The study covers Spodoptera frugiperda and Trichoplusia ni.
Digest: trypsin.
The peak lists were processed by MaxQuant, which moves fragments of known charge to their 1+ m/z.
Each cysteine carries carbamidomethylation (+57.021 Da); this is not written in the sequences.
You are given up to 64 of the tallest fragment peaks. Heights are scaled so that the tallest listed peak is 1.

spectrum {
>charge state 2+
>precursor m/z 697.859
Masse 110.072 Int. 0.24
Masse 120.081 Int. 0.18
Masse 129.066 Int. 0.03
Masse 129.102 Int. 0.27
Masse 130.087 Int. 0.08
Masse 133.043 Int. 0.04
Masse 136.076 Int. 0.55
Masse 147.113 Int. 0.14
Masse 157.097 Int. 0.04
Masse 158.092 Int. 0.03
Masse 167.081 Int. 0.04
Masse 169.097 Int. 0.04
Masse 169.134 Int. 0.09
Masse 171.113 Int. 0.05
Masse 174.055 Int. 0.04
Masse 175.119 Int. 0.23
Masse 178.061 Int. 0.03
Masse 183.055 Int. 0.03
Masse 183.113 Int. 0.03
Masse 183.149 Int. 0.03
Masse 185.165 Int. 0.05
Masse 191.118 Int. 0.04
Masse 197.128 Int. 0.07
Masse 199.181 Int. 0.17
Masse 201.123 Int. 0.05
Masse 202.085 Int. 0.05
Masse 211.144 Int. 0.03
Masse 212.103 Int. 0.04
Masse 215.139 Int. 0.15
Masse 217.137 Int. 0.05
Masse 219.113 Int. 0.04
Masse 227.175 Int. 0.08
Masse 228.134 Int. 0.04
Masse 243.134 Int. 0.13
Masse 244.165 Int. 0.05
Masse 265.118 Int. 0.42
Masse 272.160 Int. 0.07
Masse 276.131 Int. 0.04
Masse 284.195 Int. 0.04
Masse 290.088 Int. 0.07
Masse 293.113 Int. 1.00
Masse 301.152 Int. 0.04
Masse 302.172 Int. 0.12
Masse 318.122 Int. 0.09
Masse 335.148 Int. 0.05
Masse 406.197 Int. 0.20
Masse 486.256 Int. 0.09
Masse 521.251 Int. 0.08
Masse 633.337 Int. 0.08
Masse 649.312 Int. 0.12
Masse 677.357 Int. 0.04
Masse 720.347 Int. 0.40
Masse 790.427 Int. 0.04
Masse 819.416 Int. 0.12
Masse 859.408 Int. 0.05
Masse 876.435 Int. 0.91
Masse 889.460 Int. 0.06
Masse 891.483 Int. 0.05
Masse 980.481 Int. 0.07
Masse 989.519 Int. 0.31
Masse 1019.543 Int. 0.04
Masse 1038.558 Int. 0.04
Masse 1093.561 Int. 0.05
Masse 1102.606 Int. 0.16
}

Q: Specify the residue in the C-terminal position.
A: Arginine, i.e. R.

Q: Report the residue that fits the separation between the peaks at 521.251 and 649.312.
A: The spacing of 128.061 matches glutamine (Q), whose residue mass is 128.059.

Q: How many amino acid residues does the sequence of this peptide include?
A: 12 residues.

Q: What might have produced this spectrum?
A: YELIGVAQSVCR
Conf.: 0.99

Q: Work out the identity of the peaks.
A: 129.102 (int GV-CO); 133.043 (imm C(cam)); 136.076 (imm Y); 157.097 (int GV); 158.092 (y1-NH3); 171.113 (int IG); 175.119 (y1); 199.181 (int LI-CO); 215.139 (int EL-CO); 227.175 (int LI); 228.134 (int GVA); 243.134 (int EL); 265.118 (a2); 284.195 (int LIG); 293.113 (b2); 318.122 (y2-NH3); 335.148 (y2); 406.197 (b3); 486.256 (y9-H2O²⁺); 521.251 (y4); 649.312 (y5); 720.347 (y6); 819.416 (y7); 859.408 (y8-NH3); 876.435 (y8); 989.519 (y9); 1102.606 (y10)

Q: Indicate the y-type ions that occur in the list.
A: y1, y2, y4, y5, y6, y7, y8, y9 and y10.

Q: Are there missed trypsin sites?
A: No, none.